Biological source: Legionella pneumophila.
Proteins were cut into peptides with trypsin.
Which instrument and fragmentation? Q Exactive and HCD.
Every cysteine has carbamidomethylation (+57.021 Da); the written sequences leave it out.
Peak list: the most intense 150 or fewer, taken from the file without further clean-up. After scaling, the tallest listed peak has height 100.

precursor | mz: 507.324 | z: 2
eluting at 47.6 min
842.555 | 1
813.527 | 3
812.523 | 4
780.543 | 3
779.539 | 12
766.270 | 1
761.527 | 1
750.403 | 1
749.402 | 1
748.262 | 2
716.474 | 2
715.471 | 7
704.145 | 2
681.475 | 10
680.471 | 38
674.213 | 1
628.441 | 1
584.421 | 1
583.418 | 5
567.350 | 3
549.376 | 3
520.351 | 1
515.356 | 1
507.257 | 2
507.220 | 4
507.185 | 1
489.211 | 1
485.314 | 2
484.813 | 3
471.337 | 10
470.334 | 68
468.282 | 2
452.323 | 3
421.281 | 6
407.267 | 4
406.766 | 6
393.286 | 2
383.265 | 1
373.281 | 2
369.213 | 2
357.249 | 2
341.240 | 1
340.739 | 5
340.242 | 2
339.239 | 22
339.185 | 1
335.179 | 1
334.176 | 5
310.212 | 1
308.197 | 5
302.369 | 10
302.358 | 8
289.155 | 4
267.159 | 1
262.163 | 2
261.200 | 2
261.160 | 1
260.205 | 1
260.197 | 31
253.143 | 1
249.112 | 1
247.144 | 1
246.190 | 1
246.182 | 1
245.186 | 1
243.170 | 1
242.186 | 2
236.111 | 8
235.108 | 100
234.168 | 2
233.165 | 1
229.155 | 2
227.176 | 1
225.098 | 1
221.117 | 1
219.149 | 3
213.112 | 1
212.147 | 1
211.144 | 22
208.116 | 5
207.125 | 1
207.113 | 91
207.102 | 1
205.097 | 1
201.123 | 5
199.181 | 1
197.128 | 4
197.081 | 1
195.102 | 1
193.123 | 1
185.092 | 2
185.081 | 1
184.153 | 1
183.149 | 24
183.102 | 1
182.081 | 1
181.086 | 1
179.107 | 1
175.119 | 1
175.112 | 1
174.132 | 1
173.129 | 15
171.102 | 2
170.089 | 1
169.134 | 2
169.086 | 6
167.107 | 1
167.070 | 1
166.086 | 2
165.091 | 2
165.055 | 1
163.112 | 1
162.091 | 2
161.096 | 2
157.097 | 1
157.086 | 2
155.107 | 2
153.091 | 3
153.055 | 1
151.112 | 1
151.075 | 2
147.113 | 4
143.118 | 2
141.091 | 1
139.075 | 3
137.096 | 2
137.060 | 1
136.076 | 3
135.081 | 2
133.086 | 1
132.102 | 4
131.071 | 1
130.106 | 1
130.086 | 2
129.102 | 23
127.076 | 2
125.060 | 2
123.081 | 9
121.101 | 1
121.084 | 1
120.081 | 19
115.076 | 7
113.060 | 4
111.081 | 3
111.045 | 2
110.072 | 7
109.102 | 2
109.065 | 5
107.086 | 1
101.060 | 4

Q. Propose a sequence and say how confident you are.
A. {"SFVPIPIKL": "99%"}

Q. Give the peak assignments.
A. 120.081 imm. F, 121.084 imm. F iso1, 132.102 y1, 169.134 internal-VP-CO, 183.149 internal-PI-CO, 184.153 internal-PI-CO iso1, 197.128 internal-VP, 207.113 a2, 208.116 a2 iso1, 211.144 internal-PI, 212.147 internal-PI iso1, 219.149 internal-FV-CO, 235.108 b2, 236.111 b2 iso1, 242.186 y2-H2O, 243.170 y2-NH3, 247.144 internal-FV, 260.197 y2, 261.200 y2 iso1, 308.197 internal-PIP, 310.212 internal-VPI, 334.176 b3, 335.179 b3 iso1, 339.239 internal-PIK, 340.242 internal-PIK iso1, 340.739 y6^2, 341.240 y6^2 iso1, 373.281 y3, 407.267 internal-VPIP, 421.281 internal-PIPI, 452.323 y4-H2O, 470.334 y4, 471.337 y4 iso1, 549.376 internal-PIPIK, 583.418 y5, 584.421 y5 iso1, 680.471 y6, 681.475 y6 iso1, 779.539 y7, 780.543 y7 iso1

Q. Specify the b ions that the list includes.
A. b2 and b3.

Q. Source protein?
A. Peptidoglycan D,D-transpeptidase MrdA (mrdA, A0A2S6EZ82), residues 138 to 146; it is shared, with other genes numbering 1.

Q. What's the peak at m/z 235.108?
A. m/z 235.108 is due to b2, that is, the first 2 residues (SF), charge 1+.